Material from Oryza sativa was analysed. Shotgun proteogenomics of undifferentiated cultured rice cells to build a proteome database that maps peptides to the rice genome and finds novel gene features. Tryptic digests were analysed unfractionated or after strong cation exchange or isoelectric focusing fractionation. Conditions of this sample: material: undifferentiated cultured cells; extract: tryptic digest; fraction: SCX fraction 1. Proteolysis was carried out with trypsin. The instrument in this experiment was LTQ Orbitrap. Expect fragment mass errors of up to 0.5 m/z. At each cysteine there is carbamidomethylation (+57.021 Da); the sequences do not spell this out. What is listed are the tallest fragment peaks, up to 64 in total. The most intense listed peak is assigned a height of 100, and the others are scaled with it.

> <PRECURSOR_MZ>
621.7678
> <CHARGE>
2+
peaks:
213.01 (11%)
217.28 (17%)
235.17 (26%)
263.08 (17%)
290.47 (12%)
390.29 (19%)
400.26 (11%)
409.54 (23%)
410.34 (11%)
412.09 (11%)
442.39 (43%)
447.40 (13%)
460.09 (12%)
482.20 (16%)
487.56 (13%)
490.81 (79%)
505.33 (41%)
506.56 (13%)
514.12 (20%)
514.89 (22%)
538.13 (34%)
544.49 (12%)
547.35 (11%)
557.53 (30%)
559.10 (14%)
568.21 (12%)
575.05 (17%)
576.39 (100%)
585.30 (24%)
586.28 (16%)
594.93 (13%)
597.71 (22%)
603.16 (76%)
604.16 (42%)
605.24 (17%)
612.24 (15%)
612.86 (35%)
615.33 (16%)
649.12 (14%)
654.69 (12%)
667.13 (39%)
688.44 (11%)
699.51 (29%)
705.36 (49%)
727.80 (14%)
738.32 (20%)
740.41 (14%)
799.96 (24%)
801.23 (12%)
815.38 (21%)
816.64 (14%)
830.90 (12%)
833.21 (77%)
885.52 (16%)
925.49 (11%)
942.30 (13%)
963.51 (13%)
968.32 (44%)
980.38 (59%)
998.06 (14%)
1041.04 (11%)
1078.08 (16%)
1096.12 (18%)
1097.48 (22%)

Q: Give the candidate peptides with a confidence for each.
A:
#1 DFFQEADDQK (secure)

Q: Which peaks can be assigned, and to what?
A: a2 at 235.17; b2 at 263.08; y3 at 390.29; y8²⁺ at 490.81; y4 at 505.33; b4 at 538.13; y5 at 576.39; p-H2O²⁺ at 612.86; b5-H2O at 649.12; b5 at 667.13; y6 at 705.36; b6 at 738.32; y7 at 833.21; b8 at 968.32; y8 at 980.38

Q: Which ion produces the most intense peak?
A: m/z 576.39 corresponds to y5, i.e. the last 5 residues (ADDQK), charge 1+.

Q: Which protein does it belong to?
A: U3 small nucleolar ribonucleoprotein protein MPP10 (LOC_Os11g04200, Q2RAU6), residues 254 to 263 (shared; other genes: 1).

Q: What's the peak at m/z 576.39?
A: Peak at m/z 576.39, assigned y5: the last 5 residues (ADDQK), charge 1+.